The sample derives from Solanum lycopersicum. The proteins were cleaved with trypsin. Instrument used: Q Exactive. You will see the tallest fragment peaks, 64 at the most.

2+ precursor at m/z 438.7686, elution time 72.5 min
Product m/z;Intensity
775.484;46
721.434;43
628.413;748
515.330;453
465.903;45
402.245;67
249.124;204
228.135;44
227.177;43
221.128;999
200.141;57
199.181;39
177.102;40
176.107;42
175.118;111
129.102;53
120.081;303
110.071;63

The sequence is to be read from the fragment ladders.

The precursor at m/z 438.7686 with charge 2+ has a neutral mass of 875.523 Da.

y-ion series, C-terminus onward, starting at 19.018 (water plus a proton):
y1 175.118: +156.100 = R
y3 402.245: +227.127 = a gap, perhaps A + R, or L/I + N, or Q + V
y4 515.330: +113.085 = L/I
y5 628.413: +113.083 = L/I
y6 775.484: +147.071 = F
Delta (MH+ - last y): 101.05 = T

From these steps alone: TFLL<gap 227.127>R. L is written for L/I.

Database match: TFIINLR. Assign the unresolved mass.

The gap of 227.127 is NL, calculated 227.127.
The peptide's calculated mass is 875.523 Da.

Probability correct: 95%
Fragment annotation:
F immonium	120.08
y1	175.12
internal II-CO	199.18
internal IN-CO	200.14
a2	221.13
internal II	227.18
internal IN	228.14
b2	249.12
y3	402.25
y4	515.33
y5	628.41
y6	775.48